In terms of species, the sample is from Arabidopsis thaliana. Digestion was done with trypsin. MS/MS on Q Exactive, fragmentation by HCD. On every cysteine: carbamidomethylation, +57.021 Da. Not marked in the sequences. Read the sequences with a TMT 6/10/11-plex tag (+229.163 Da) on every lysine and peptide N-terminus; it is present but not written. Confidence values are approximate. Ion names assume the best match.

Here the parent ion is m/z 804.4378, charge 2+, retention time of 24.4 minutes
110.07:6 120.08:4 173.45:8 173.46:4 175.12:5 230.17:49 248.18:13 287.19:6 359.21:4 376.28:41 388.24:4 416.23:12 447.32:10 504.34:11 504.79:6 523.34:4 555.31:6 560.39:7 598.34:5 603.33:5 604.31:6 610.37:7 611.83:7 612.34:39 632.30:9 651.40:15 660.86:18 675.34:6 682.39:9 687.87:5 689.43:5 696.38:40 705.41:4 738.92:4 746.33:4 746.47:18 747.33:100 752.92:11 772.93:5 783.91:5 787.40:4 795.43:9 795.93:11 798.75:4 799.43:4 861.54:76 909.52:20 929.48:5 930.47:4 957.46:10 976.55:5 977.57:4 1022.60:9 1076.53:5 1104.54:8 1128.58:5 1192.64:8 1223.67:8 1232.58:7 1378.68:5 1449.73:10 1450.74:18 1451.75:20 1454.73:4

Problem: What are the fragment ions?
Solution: y1 (376.28) | y2 (504.34) | y3 (651.40) | y5 (861.54) | y6 (976.55) | y8 (1192.64) | b1 (287.19) | b2 (416.23) | b4 (632.30) | b5 (747.33) | b7 (957.46) | b8 (1104.54) | b9 (1232.58) | y4-H2O (746.47) | a2 (388.24) | a4 (604.31) | a7 (929.48) | precursor-H2O++ (795.43) | precursor-NH3++ (795.93) | imm(F) (120.08) | cleaved tag (230.17)

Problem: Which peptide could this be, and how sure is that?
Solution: GESEDPLFQK
Probability correct: 99%
Alternative assignments: none found

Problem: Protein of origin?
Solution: Leucine-rich repeat-containing N-terminal plant-type domain-containing protein (At5g12940, A0A5S9Y5U7), residues 81 to 90 (shared; other genes: 2).

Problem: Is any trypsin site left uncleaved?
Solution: No site was missed.

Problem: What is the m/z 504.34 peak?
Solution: Ion: y2. m/z: 504.34. Corresponds to the last 2 residues (QK), charge 1+.

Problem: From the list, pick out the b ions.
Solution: b1, b2, b4, b5, b7, b8 and b9.